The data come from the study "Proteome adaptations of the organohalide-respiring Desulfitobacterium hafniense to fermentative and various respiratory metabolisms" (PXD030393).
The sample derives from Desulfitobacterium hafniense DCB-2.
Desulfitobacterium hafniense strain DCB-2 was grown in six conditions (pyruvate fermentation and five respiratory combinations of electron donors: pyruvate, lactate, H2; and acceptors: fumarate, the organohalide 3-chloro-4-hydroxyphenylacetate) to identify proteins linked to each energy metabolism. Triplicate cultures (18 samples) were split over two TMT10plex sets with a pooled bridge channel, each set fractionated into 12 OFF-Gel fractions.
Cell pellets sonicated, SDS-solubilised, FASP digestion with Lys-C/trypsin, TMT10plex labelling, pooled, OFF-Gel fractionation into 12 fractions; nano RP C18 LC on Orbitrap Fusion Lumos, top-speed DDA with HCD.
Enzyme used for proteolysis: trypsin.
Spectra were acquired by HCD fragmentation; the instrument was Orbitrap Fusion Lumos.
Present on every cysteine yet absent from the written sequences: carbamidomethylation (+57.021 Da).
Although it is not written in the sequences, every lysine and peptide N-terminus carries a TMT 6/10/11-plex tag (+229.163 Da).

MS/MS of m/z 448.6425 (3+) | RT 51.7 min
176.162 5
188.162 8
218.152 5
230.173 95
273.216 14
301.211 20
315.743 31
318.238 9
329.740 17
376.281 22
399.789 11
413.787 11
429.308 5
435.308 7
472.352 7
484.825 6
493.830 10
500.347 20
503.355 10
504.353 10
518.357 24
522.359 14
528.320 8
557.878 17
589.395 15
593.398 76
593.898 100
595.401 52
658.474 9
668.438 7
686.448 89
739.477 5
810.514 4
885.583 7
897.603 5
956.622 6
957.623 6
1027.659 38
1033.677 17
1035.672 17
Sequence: AKPAAAK
Probability: 99%
Monoisotopic mass: 1342.8905 Da; Matched intensity: 44%; Bond coverage: 6 of 6; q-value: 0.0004; Source protein: Large ribosomal subunit protein uL1 (rplA, B8G1V1); Residues: 199-205
Ion assignments:
230.173: cleaved tag
273.216: a1
301.211: b1
329.740: b2++
376.281: y1
413.787: b4++
429.308: y2-H2O
484.825: b6++
500.347: y3-H2O
518.357: y3
522.359: y6++
589.395: y4
658.474: b2
686.448: y5
897.603: b5